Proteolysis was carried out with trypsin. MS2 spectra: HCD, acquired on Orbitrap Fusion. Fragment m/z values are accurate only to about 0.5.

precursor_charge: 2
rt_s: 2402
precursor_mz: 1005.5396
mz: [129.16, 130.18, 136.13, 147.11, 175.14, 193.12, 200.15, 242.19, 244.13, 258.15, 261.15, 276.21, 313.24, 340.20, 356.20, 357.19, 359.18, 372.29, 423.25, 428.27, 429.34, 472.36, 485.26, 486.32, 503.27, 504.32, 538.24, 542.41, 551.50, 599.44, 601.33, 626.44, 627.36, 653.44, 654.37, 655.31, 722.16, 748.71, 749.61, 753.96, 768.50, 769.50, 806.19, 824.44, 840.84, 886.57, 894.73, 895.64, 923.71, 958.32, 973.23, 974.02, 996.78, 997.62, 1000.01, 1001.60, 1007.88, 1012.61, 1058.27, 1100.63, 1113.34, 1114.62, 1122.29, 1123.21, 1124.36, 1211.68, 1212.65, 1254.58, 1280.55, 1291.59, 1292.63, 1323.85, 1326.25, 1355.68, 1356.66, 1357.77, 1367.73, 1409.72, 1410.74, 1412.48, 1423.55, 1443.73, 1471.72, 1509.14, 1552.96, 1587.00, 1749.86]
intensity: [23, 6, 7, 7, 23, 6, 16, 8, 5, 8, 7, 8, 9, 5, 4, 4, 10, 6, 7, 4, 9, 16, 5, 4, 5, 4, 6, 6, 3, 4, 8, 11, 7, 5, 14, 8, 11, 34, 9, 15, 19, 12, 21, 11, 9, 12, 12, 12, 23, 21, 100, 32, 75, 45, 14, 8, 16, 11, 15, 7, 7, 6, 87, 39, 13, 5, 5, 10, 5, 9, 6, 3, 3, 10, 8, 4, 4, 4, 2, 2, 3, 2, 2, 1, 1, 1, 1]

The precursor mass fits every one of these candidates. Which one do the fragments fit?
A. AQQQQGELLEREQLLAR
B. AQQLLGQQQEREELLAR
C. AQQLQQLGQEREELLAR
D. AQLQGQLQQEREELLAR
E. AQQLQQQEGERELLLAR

AQLQGQLQQEREELLAR, candidate D. The number of matched b and y ions is 7 for A, 10 for B, 10 for C, 12 for D and 6 for E.

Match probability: 99%
Assigned peaks: 175.14 y1, 359.18 y3, 472.36 y4, 601.33 y5, 886.57 y7, 200.15 b2, 313.24 b3, 626.44 b6, 1409.72 b12, 1254.58 y10-NH3, 1367.73 y11-NH3, 423.25 b4-H2O, 996.78 prec-H2O++, 1410.74 b12 iso1